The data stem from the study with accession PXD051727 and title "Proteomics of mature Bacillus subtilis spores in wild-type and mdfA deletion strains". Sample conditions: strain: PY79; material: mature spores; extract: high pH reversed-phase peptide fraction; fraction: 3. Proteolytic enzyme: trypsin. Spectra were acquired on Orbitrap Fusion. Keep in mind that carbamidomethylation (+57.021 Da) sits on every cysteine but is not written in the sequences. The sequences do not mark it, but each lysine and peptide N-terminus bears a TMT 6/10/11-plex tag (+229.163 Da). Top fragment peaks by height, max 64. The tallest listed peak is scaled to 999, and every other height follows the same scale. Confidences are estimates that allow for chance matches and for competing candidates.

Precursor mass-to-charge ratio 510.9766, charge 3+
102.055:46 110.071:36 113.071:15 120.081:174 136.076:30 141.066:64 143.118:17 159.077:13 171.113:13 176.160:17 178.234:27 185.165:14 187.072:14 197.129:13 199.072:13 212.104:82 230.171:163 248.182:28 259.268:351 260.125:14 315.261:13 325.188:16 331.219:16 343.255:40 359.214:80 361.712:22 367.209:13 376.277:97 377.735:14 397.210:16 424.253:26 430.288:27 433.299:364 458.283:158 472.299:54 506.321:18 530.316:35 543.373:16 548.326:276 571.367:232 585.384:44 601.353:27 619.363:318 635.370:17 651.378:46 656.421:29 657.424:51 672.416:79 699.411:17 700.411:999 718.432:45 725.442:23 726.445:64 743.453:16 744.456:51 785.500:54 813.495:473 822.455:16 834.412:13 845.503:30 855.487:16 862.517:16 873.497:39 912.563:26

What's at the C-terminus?
K, lysine.

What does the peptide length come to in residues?
Residues: 10.

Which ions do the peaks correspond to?
102.055 [imm. E], 143.118 [internal VA-CO], 159.077 [internal AD-CO], 171.113 [internal VA], 187.072 [internal AD], 230.171 [tag ion], 331.219 [a(1)], 359.214 [b(1)], 376.277 [y(1)], 430.288 [a(2)], 433.299 [y(2)], 458.283 [b(2)], 530.316 [y(3)-H2O], 543.373 [a(3)], 548.326 [y(3)], 571.367 [b(3)], 601.353 [y(4)-H2O], 619.363 [y(4)], 672.416 [a(4)], 700.411 [b(4)], 718.432 [y(5)], 785.500 [a(5)], 813.495 [b(5)], 912.563 [b(6)]

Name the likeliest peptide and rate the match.
1. EVLELVADGK | secure, 99%

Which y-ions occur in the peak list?
y1, y2, y3, y4 and y5.

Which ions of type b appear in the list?
b1, b2, b3, b4, b5 and b6.

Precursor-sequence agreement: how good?
The calculated m/z comes out at 510.9763, for an error of +0.6 ppm.

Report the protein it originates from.
Transcriptional regulatory protein DesR (desR, O34723), residues 144 to 153.